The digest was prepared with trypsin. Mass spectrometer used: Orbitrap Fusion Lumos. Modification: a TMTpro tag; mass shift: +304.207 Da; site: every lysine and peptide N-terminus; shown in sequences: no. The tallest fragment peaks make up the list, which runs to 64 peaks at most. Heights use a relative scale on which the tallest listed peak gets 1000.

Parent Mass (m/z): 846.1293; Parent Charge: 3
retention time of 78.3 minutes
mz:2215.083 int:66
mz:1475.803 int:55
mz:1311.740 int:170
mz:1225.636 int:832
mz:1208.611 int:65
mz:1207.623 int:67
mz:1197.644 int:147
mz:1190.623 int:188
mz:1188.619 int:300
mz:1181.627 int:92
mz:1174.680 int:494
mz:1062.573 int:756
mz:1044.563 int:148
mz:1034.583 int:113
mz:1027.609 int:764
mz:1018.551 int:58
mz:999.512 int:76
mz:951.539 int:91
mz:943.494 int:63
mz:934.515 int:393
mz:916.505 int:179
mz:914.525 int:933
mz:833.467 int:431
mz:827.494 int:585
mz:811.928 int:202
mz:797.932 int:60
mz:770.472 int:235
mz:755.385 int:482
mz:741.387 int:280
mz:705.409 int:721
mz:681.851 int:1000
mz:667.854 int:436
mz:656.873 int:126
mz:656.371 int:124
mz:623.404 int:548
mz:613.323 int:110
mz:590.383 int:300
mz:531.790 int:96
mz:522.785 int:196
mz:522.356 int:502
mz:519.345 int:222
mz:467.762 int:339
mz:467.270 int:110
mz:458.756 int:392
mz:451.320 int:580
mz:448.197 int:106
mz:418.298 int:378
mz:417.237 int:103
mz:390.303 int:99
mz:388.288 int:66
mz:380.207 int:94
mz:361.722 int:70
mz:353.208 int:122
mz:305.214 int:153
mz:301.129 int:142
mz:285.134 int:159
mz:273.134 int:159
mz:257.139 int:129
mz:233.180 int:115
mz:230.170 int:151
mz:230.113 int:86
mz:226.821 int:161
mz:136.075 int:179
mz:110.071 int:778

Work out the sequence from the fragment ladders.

The precursor m/z of 846.1293 at charge 3+ translates to a neutral mass of 2535.366 Da.

y series read C-terminus first; origin at water plus a proton (19.018):
y1 451.320: +432.302 = K(+304.21)
y2 522.356: +71.036 = A
y3 623.404: +101.048 = T
y4 770.472: +147.068 = F
y5 827.494: +57.022 = G
y6 914.525: +87.031 = S
y7 1027.609: +113.084 = L/I
y8 1174.680: +147.071 = F
y9 1311.740: +137.060 = H
The whole peptide (MH+) lies 1224.63 above the last y ion, matching unidentified residues

Beginning at a proton (1.007), read the b ions from the N-terminus:
b1 418.298: +417.291 = L/I with the terminal +304.21
b2 519.345: +101.047 = T
b3 590.383: +71.038 = A
b4 705.409: +115.026 = D
b5 833.467: +128.058 = Q
b6 934.515: +101.048 = T
b7 1062.573: +128.058 = Q
b8 1225.636: +163.063 = Y

The matched peptide is LTADQTQYHFLSGFTAK, calculated mass 2535.362 Da. The steps do not tell L from I, so the letters chosen there are not shown by the ladders.

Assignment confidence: very high, 99%
Peak labels: 451.320 [y1]; 522.356 [y2]; 623.404 [y3]; 770.472 [y4]; 827.494 [y5]; 914.525 [y6]; 1027.609 [y7]; 1174.680 [y8]; 1311.740 [y9]; 656.371 [y9^2+]; 418.298 [b1]; 519.345 [b2]; 590.383 [b3]; 705.409 [b4]; 833.467 [b5]; 934.515 [b6]; 1062.573 [b7]; 1225.636 [b8]; 681.851 [b9^2+]; 755.385 [b10^2+]; 811.928 [b11^2+]; 916.505 [b6-18]; 1044.563 [b7-18]; 1207.623 [b8-18]; 1208.611 [b8-17]; 390.303 [a1]; 1034.583 [a7]; 1197.644 [a8]; 230.113 [internal QT]; 257.139 [internal HF-28]; 273.134 [internal YH-28]; 285.134 [internal HF]; 301.129 [internal YH]; 448.197 [internal YHF]; 110.071 [imm. H]; 136.075 [imm. Y]; 305.214 [intact tag]; 656.873 [y9^2+ M+1]